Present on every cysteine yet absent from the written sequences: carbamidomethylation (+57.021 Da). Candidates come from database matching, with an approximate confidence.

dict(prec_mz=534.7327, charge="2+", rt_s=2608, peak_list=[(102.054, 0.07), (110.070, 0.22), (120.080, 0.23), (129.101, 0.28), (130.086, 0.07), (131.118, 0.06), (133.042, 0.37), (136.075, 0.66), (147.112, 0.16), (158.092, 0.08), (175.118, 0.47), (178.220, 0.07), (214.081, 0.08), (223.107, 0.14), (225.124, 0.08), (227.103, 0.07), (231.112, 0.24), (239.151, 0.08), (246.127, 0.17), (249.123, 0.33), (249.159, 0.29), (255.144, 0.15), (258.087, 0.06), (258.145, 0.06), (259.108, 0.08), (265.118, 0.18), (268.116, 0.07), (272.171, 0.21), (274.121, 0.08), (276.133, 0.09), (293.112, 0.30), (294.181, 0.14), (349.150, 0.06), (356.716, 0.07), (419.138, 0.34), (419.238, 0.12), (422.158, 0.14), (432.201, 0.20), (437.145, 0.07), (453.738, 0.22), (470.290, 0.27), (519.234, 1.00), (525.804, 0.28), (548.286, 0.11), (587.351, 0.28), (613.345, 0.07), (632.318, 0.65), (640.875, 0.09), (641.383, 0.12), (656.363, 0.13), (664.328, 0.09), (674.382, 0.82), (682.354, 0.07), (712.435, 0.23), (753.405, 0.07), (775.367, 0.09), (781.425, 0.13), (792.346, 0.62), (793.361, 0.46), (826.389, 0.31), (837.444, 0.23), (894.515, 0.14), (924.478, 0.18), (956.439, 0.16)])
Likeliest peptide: EFCLSCPR - secure
Molecular formula: C44H69N13O14S2 | Taxon: Homo sapiens
Fragment matches: 102.054 = a1, 120.080 = immonium F, 133.042 = immonium C(cam), 158.092 = y1-NH3, 175.118 = y1, 249.123 = a2, 255.144 = y2-NH3, 259.108 = b2-H2O, 272.171 = y2, 419.138 = b3-H2O, 432.201 = y3, 437.145 = b3, 519.234 = y4, 632.318 = y5, 792.346 = y6

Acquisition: Sample source (organism): Homo sapiens. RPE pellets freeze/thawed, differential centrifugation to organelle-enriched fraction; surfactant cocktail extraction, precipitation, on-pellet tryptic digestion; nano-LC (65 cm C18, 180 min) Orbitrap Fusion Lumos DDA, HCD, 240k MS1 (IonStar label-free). Sample details: material: retinal pigment epithelium, organelle-enriched fraction; clinical group: early AMD (Minnesota Grading System stage 2). For digestion, trypsin was used. Source instrument: Orbitrap Fusion Lumos.